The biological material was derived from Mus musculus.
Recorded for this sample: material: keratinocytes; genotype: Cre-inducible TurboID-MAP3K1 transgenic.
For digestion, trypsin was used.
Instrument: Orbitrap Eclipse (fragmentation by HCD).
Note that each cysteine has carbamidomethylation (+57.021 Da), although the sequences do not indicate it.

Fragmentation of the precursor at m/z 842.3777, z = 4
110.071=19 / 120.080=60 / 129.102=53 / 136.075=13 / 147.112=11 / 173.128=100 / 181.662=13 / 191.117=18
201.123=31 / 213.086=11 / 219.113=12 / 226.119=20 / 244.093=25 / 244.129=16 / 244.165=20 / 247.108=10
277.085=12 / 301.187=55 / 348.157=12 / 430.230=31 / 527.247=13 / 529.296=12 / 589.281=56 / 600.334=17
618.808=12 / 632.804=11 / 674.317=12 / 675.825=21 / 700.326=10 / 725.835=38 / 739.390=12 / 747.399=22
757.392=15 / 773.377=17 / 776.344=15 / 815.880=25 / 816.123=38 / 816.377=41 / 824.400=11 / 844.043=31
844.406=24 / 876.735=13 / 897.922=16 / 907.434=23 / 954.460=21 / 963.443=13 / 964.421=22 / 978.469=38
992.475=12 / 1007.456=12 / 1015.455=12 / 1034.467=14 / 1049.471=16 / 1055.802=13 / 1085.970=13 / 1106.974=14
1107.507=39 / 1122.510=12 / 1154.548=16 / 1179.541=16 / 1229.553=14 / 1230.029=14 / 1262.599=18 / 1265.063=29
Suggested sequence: TVM[Oxidation]ENFVAFVDKCCAADDK[Acetyl]EACFAVEGPK, 50%; or TVM[Oxidation]ENFVAFVDK[Acetyl]CCAADDKEACFAVEGPK, 35%
Protein: Albumin (ALB, P02769) | Location: 569-597 | Organism: Bos taurus
Peak labels, assuming the first: 120.080 is immonium F, 129.102 is y1-H2O, 147.112 is y1, 173.128 is a2, 191.117 is int. AF-CO, 201.123 is b2, 219.113 is int. AF, 244.093 is int. EN, 244.129 is int. DK, 244.165 is y2, 277.085 is int. M[Oxidation]E, 301.187 is y3, 348.157 is b3, 430.230 is y4, 527.247 is b5-CH4SO, 529.296 is y5, 600.334 is y6, 674.317 is b6-CH4SO, 747.399 is y7, 773.377 is b7-CH4SO, 816.377 is y15-H2O++, 844.043 is y22+++, 907.434 is y8, 978.469 is y9, 1049.471 is y18++, 1106.974 is y19++, 1107.507 is y10, 1154.548 is b10, 1230.029 is y21++